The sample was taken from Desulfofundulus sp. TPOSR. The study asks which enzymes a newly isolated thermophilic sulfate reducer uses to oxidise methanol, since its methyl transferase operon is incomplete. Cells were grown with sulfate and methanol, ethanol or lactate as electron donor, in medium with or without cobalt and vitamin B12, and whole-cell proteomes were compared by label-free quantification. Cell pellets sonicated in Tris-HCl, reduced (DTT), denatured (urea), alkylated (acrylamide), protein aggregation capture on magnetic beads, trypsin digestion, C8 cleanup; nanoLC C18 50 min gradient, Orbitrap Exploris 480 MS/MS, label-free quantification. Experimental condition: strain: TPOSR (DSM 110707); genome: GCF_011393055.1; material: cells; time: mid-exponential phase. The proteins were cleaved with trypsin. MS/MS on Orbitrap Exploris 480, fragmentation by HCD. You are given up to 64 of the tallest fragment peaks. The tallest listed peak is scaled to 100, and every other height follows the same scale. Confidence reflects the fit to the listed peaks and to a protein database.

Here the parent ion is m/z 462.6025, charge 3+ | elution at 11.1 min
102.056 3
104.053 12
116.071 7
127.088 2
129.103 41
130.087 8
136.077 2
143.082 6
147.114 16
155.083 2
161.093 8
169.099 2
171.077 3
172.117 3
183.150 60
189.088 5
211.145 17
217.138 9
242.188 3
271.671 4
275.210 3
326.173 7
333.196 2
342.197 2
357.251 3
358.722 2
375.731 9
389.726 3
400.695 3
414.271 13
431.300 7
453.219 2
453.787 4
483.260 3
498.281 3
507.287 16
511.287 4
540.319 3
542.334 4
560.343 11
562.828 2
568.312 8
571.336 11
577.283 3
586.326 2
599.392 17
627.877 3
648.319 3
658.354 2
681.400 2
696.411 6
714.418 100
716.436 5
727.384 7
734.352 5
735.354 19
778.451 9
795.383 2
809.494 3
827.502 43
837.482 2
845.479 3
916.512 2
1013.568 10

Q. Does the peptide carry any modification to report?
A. None to report.

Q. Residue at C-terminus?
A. Lysine, symbol K.

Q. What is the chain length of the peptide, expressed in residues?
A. 13 residues long.

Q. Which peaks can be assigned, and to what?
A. 147.114 -> y(1) +K; 275.210 -> y(2) +K; 431.300 -> y(4) +GV; 560.343 -> y(5) +E; 716.436 -> y(7) +GV; 358.722 -> y(7)++; 845.479 -> y(8) +E; 916.512 -> y(9) +A; 1013.568 -> y(10) +P; 507.287 -> y(10)++; 571.336 -> y(11)++ +K; 627.877 -> y(12)++ +L; 727.384 -> b(7); 129.103 -> y(1)-H2O; 130.087 -> y(1)-NH3; 357.251 -> y(3)-NH3; 414.271 -> y(4)-NH3; 542.334 -> y(5)-H2O; 271.671 -> y(5)-H2O++; 498.281 -> y(10)-H2O++; 217.138 -> a(2); 102.056 -> imm(E); 104.053 -> imm(M)

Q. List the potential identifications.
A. MLKPAEGVEGVKK
P(correct): 0.99
Close rivals: none

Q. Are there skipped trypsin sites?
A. The chain stayed uncut after K12, which makes 1.